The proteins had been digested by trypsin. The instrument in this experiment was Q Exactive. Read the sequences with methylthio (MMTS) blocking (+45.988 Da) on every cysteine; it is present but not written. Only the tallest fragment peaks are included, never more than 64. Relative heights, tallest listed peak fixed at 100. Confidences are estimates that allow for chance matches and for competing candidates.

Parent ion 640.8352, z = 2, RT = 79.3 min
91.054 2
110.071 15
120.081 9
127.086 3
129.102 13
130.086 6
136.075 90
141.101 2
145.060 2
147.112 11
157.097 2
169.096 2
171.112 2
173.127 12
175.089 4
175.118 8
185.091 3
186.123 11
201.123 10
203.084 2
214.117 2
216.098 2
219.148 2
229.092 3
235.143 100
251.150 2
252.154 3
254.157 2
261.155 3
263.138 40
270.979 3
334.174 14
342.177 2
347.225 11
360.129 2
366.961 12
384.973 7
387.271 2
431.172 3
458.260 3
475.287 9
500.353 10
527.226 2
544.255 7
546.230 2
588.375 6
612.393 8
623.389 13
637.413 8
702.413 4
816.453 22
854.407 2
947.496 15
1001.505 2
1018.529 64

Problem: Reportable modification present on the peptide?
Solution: None.

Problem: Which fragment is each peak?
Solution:
- y1, 147.112
- y3, 347.225
- y4, 475.287
- y5, 588.375
- y6, 702.413
- y7, 816.453
- y8, 947.496
- y9, 1018.529
- b2, 263.138
- b3, 334.174
- y1-18, 129.102
- y1-17, 130.086
- y4-17, 458.260
- y9-17, 1001.505
- a2, 235.143
- internal VA, 171.112
- internal SI-28, 173.127
- internal AM-28, 175.089
- internal SI, 201.123
- internal AM, 203.084
- internal QS, 216.098
- internal NN, 229.092
- internal NNI, 342.177
- internal MNN, 360.129
- internal AMNN, 431.172
- immonium Y, 136.075

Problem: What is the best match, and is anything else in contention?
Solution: YVAMNNIQSIK (prob. 99%)

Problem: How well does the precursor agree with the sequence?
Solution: Expected m/z 640.8370; deviation -2.8 ppm.

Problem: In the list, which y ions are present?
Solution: y1, y3, y4, y5, y6, y7, y8 and y9.

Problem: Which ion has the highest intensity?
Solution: m/z 235.143 is identified as a2, representing the first 2 residues (YV), charge 1+, minus CO.